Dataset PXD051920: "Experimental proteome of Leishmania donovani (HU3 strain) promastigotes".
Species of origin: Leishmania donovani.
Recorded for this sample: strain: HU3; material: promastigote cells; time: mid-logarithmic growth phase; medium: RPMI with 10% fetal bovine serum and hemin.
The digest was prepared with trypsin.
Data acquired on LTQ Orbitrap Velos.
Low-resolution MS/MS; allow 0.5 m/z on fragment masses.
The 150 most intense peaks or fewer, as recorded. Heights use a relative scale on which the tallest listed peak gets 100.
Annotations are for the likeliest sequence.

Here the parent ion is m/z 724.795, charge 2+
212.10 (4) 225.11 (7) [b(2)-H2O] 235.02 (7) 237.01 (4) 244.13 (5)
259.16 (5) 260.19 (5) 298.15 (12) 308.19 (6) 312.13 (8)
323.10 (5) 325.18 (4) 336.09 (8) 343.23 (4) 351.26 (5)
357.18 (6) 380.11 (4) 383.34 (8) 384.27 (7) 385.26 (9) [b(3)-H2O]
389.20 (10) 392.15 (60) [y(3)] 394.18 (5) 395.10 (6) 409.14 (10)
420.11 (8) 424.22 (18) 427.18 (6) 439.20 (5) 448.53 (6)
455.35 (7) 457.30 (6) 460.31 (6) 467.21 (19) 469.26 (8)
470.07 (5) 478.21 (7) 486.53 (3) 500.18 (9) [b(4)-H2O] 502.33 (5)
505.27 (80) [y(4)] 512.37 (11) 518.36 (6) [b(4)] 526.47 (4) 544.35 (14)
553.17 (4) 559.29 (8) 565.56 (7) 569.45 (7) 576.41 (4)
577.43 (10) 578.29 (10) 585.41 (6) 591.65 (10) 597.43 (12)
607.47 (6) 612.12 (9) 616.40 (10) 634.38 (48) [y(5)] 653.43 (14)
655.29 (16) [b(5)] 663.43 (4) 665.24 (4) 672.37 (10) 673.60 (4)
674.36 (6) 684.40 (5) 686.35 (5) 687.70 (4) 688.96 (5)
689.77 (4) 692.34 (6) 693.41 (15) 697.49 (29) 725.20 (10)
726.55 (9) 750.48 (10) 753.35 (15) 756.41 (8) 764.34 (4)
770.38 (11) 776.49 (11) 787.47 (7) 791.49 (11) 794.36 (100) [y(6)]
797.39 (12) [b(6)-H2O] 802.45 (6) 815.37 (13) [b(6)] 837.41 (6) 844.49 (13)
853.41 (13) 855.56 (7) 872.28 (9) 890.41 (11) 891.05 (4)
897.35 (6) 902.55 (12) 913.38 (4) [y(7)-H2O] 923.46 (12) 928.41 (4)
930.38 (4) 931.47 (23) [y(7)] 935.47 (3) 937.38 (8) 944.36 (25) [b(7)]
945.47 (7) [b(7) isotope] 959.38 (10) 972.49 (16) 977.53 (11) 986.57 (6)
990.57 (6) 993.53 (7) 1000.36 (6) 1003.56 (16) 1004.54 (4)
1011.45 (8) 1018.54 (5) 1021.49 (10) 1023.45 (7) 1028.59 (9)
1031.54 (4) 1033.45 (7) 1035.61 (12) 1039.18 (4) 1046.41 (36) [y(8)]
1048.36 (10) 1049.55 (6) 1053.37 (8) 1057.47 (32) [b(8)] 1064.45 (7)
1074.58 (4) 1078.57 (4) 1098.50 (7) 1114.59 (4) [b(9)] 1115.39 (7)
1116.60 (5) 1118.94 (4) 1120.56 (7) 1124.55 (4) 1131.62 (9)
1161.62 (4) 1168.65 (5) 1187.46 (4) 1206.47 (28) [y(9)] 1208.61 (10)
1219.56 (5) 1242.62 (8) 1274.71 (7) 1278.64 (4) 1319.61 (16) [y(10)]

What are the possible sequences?
[Acetyl]-SLC[Carbamidomethyl]DHC[Carbamidomethyl]EIGC[Carbamidomethyl]R
Probability: 0.99

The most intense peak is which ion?
The ion at m/z 794.36 is y(6), corresponding to the last 6 residues (CEIGCR), charge 1+.